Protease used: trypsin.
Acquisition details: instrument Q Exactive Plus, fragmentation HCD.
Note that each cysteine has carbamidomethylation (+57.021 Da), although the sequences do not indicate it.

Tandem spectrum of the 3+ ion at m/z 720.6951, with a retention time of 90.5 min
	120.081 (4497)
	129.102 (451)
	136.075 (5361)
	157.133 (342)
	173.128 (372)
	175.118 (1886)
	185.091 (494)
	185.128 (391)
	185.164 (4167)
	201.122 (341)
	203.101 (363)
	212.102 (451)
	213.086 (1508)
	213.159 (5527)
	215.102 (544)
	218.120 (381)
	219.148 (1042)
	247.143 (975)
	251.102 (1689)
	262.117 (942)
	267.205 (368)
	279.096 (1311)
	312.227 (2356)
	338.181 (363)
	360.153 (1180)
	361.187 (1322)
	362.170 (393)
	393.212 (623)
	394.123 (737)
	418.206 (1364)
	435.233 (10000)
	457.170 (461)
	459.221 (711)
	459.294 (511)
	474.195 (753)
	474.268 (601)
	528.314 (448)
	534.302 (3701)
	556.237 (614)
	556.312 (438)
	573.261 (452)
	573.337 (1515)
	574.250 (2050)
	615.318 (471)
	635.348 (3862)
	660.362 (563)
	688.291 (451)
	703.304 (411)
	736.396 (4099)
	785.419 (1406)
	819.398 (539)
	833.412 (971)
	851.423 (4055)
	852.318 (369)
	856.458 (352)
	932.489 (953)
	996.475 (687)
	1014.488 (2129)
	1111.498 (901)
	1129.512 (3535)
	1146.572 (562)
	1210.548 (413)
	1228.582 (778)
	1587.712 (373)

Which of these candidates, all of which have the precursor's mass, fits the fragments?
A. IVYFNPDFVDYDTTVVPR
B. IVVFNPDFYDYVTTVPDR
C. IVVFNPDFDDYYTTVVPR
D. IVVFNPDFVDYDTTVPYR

D, that is, IVVFNPDFVDYDTTVPYR. The counts of b and y ions that match are 4 for A, 9 for B, 9 for C and 18 for D.

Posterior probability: 99%
Assigned peaks: y1+ +R 175.118, y2+ +Y 338.181, y3+ +P 435.233, y3++ 218.120, y4+ +V 534.302, y5+ +T 635.348, y6+ +T 736.396, y7+ +D 851.423, y8+ +Y 1014.488, y9+ +D 1129.512, y10+ +V 1228.582, b2+ +IV 213.159, b3+ +V 312.227, b4+ +F 459.294, b5+ +N 573.337, b7+ +PD 785.419, b8+ +F 932.489, b10+ +VD 1146.572, y3-NH3+ 418.206, y7-H2O+ 833.412, y8-H2O+ 996.475, y9-H2O+ 1111.498, b5-NH3+ 556.312, a2+ 185.164, int. TV-CO 173.128, int. PD-CO 185.091, int. TV 201.122, int. TT 203.101, int. NP 212.102, int. PD 213.086, int. VD 215.102, int. VF-CO 219.148, int. VF 247.143, int. DY-CO 251.102, int. FN 262.117, int. DY 279.096, int. PDF 360.153, int. VFN 361.187, int. DFV 362.170, int. DYD 394.123, int. PDFV 459.221, int. FNPD 474.195, int. PDFVD 574.250, Imm-F 120.081, Imm-Y 136.075